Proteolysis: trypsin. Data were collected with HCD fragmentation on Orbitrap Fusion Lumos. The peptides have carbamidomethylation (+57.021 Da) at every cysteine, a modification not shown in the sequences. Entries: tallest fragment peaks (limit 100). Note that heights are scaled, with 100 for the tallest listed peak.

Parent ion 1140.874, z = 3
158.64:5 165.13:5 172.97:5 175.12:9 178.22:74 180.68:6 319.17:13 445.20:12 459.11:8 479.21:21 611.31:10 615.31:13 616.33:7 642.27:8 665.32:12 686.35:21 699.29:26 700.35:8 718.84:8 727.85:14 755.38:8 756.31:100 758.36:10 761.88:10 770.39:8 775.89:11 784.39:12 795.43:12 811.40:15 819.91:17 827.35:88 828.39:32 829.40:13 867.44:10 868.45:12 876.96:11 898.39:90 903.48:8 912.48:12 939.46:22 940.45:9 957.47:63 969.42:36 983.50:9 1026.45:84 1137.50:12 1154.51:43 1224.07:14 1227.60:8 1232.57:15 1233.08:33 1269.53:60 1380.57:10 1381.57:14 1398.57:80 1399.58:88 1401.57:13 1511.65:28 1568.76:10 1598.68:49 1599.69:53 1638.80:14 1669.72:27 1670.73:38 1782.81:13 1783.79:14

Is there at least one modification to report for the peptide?
Yes: a diglycine remnant of ubiquitin on K3.

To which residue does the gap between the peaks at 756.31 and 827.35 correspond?
The step is 71.04; alanine (A) has residue mass 71.04 and matches it.

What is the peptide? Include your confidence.
#1 DSK[GG]GLAAAEPTANGGLALASIEDQGAAAGGYCGSR, probability 99%

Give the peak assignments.
  756.31 y(7)
  898.39 y(9)
  827.35 y(8)
  1399.58 y(14) 13C
  1026.45 y(11)
  1398.57 y(14)
  957.47 b(9)
  1269.53 y(13)
  1599.69 y(16) 13C
  1598.68 y(16)
  1154.51 y(12)
  1670.73 y(17) 13C
  969.42 y(10)
  1233.08 y(26)^2+ 13C
  1511.65 y(15)
  1669.72 y(17)
  699.29 y(6)
  939.46 b(9)-18
  479.21 y(4)
  686.35 b(6)
  819.91 b(17)^2+
  811.40 b(8)-17
  1232.57 y(26)^2+
  1224.07 y(26)-17^2+
  727.85 b(15)^2+
  1638.80 b(17)
  1381.57 y(14)-17
  319.17 y(3)
  1782.81 y(18)
  615.31 b(5)
  1137.50 y(12)-17
  445.20 b(3)
  784.39 b(16)^2+
  867.44 b(18)-18^2+
  1380.57 y(14)-18
  940.45 b(9)-17
  175.12 y(1)
  642.27 y(5)
  718.84 b(15)-18^2+